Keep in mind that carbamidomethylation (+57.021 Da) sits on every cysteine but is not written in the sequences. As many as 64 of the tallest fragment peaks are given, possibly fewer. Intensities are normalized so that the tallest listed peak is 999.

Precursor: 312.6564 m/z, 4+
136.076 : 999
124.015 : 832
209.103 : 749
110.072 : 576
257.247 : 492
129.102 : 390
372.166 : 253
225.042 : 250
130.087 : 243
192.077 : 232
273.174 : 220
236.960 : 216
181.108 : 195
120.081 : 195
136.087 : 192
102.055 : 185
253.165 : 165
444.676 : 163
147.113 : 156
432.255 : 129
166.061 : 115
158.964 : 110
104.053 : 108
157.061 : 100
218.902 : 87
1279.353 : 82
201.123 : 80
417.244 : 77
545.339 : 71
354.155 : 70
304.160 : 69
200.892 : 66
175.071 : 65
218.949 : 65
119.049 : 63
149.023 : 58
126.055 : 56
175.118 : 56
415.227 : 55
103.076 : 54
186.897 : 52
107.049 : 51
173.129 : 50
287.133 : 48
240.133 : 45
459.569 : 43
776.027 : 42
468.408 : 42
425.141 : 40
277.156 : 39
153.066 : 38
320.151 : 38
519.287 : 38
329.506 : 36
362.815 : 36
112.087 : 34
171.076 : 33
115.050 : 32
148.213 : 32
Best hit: AHYESDLREK (confidence 0.99)
Mass error: +1.8 ppm
Matched intensity: 47%
Bonds covered: 5 of 9
Measured neutral mass: 1246.596 Da
Peaks accounted for: y(1) = 147.113, y(3) = 432.255, y(4) = 545.339, y(4)++ = 273.174, b(2) = 209.103, b(3) = 372.166, y(1)-H2O = 129.102, y(1)-NH3 = 130.087, y(3)-NH3 = 415.227, b(3)-H2O = 354.155, a(2) = 181.108, immonium E = 102.055, immonium H = 110.072, immonium R-NH3 = 112.087, immonium Y = 136.076

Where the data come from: Proteins were cut into peptides with trypsin. Acquisition instrument: Q Exactive.